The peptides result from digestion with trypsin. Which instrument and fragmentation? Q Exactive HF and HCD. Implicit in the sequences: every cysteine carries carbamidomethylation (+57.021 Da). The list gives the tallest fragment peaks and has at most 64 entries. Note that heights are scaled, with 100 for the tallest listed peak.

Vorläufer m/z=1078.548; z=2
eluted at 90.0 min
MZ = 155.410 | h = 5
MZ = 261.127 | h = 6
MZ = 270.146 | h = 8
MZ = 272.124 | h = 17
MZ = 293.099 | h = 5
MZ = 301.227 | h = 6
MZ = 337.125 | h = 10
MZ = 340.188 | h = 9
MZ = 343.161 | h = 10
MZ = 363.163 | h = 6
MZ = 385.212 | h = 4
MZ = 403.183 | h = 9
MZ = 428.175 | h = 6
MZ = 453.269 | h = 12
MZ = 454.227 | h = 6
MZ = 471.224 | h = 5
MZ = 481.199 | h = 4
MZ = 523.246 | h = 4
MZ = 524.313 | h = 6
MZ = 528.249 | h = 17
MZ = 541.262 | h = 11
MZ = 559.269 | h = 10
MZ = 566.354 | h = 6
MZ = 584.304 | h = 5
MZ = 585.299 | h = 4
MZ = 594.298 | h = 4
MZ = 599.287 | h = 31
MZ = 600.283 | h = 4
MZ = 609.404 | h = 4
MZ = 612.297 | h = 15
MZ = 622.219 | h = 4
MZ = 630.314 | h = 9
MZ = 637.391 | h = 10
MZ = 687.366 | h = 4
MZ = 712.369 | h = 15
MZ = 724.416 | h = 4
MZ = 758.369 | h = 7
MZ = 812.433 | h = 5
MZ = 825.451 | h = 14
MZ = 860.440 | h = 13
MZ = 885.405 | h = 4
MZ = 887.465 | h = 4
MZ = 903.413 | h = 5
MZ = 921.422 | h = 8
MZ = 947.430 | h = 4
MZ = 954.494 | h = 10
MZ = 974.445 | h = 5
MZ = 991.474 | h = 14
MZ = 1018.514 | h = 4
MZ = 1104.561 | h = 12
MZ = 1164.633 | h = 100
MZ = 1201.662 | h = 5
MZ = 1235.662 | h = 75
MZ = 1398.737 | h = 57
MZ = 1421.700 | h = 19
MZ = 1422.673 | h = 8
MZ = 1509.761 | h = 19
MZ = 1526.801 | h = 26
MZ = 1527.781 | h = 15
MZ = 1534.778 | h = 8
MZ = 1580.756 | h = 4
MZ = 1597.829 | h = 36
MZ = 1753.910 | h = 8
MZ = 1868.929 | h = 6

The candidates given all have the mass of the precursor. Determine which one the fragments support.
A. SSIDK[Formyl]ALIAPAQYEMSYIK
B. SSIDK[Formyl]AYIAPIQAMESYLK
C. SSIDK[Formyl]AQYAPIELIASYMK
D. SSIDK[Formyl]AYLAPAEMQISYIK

It is C, SSIDK[Formyl]AQYAPIELIASYMK.

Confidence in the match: 90%
Annotation:
261.127 y2-NH3+
270.146 b3-H2O+
272.124 int(DK[Formyl])
340.188 int(PIE)
343.161 int(DK[Formyl]A)
363.163 int(AQY)
403.183 b4+
453.269 int(PIEL)
528.249 y4+
541.262 b5-H2O+
559.269 b5+
566.354 int(PIELI)
599.287 y5+
612.297 b6-H2O+
630.314 b6+
637.391 int(PIELIA)
712.369 y6+
758.369 b7+
825.451 y7+
903.413 b8-H2O+
921.422 b8+
954.494 y8+
974.445 b9-H2O+
1164.633 y10+
1235.662 y11+
1398.737 y12+
1509.761 y13-NH3+
1526.801 y13+
1597.829 y14+
1753.910 y15+
1868.929 y16+